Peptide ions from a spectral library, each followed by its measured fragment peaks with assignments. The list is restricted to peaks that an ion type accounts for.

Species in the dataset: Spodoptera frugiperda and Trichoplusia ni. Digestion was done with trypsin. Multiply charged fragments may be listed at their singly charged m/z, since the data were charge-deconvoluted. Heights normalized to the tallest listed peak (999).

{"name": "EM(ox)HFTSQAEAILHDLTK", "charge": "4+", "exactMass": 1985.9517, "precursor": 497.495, "peaks": [[110.071,435,"immonium H"],[120.081,999,"immonium F"],[129.102,247,"y1-H2O"],[130.086,180,"y1-NH3"],[147.113,237,"y1"],[157.133,202,"AI-CO internal"],[173.092,179,"AE-CO internal"],[183.076,56,"AE-H2O internal"],[185.128,120,"AI internal"],[200.103,166,"QA internal"],[201.087,242,"AE internal"],[216.097,69,"SQ internal"],[248.161,89,"y2"],[251.150,80,"LH internal"],[253.093,114,"HD internal"],[272.124,133,"AEA internal"],[361.248,58,"y3"],[363.710,74,"y6^2+"],[366.178,164,"LHD internal"],[396.133,149,"b3-H2O"],[414.144,60,"b3"],[455.770,59,"y8^2+"],[476.272,157,"y4"],[479.263,65,"ILHD internal"],[543.203,90,"b4-H2O"],[613.330,379,"y5"],[644.250,142,"b5-H2O"],[726.414,275,"y6"],[839.500,130,"y7"],[910.539,76,"y8"],[1021.566,76,"y9-H2O"]]}
Reliability: very high, 99%

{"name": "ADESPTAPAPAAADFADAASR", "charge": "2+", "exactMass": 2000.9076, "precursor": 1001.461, "peaks": [[141.102,39,"AP-CO internal"],[159.076,26,"a2"],[169.097,78,"AP internal"],[171.112,41,"PT-CO internal"],[175.119,41,"y1"],[181.097,132,"PT-H2O internal"],[187.071,89,"b2"],[199.071,24,"ES-H2O internal"],[199.107,68,"PT internal"],[217.081,44,"ES internal"],[240.134,55,"APA internal"],[245.076,30,"DE internal"],[252.134,169,"PTA-H2O internal"],[258.108,19,"AAD internal"],[262.151,26,"y2"],[270.144,108,"PTA internal"],[311.170,25,"APAA internal"],[314.098,22,"DES-H2O internal"],[316.113,41,"b3"],[332.108,57,"DES internal"],[333.187,24,"y3"],[337.186,21,"APAP internal"],[341.181,47,"TAPA internal"],[357.176,22,"SPTA internal"],[385.133,30,"b4-H2O"],[403.145,57,"b4"],[404.224,286,"y4"],[426.198,31,"PAAAD internal"],[429.160,33,"DESP internal"],[519.251,28,"y5"],[583.233,37,"b6-H2O"],[590.289,28,"y6"],[601.244,26,"b6"],[654.271,66,"b7-H2O"],[672.282,48,"b7"],[737.356,209,"y7"],[852.382,58,"y8"],[923.419,67,"y9"],[994.457,79,"y10"],[1065.494,34,"y11"],[1162.546,538,"y12"],[1233.583,83,"y13"],[1313.613,23,"y14-NH3"],[1330.636,999,"y14"],[1401.672,99,"y15"],[1502.717,36,"y16"],[1599.771,88,"y17"]]}
Reliability: very high, 99%

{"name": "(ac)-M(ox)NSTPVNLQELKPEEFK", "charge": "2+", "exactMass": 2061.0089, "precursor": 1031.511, "peaks": [[129.102,153,"y1-H2O"],[130.086,55,"y1-NH3"],[147.113,108,"y1"],[162.058,47,"a1"],[169.133,137,"PV-CO internal"],[174.087,61,"NS-CO internal"],[184.072,75,"NS-H2O internal"],[190.053,999,"b1"],[197.128,85,"PV internal"],[202.082,131,"NS internal"],[227.102,65,"PE internal"],[240.098,93,"b2-CH4SO"],[258.108,73,"QE internal"],[294.181,199,"y2"],[304.096,450,"b2"],[311.171,298,"PVN internal"],[327.130,40,"b3-CH4SO"],[356.145,146,"PEE internal"],[356.192,43,"NLQ internal"],[371.192,80,"LQE internal"],[373.117,290,"b3-H2O"],[391.128,130,"b3"],[405.215,88,"y3-H2O"],[423.225,55,"y3"],[474.164,306,"b4-H2O"],[485.235,87,"NLQE internal"],[503.214,83,"PEEF internal"],[631.308,75,"y5-H2O"],[649.319,710,"y5"],[681.355,160,"PVNLQE internal"],[759.401,86,"y6-H2O"],[777.414,306,"y6"],[890.498,106,"y7"],[915.422,38,"b8"],[1001.522,41,"y8-H2O"],[1019.540,107,"y8"],[1130.575,79,"y9-NH3"],[1147.603,95,"y9"],[1260.677,83,"y10"],[1357.697,46,"y11-NH3"],[1374.725,124,"y11"],[1553.822,47,"y13-NH3"],[1570.846,553,"y13"]]}
Reliability: very high, 99%

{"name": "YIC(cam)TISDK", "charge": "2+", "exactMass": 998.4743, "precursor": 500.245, "peaks": [[129.102,161,"y1-H2O"],[130.086,119,"y1-NH3"],[133.043,86,"immonium C(cam)"],[136.076,999,"immonium Y"],[147.113,193,"y1"],[187.144,99,"TI-CO internal"],[201.123,23,"IS internal"],[215.139,53,"TI internal"],[234.091,46,"C(cam)T-CO internal"],[244.075,89,"C(cam)T-H2O internal"],[249.160,538,"a2"],[262.086,120,"C(cam)T internal"],[262.140,73,"y2"],[274.122,24,"IC(cam) internal"],[277.155,53,"b2"],[331.159,20,"y3-H2O"],[349.172,262,"y3"],[357.158,97,"IC(cam)T-H2O internal"],[375.170,59,"IC(cam)T internal"],[462.257,90,"y4"],[563.303,94,"y5"],[705.323,24,"y6-H2O"],[706.306,32,"y6-NH3"],[723.333,303,"y6"],[836.417,62,"y7"]]}
Reliability: very high, 99%

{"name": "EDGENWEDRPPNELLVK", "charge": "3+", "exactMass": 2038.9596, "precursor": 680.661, "peaks": [[129.102,832,"y1-H2O"],[130.086,629,"y1-NH3"],[147.113,999,"y1"],[159.092,275,"immonium W"],[217.081,211,"a2"],[227.066,496,"b2-H2O"],[245.076,109,"b2"],[246.181,489,"y2"],[359.266,130,"y3"],[909.544,155,"y8"],[1065.644,221,"y9"],[1180.668,312,"y10"],[1291.703,135,"y11-H2O"],[1309.714,440,"y11"],[1495.784,508,"y12"],[1609.835,211,"y13"],[1795.896,111,"y15"]]}
Reliability: very high, 99%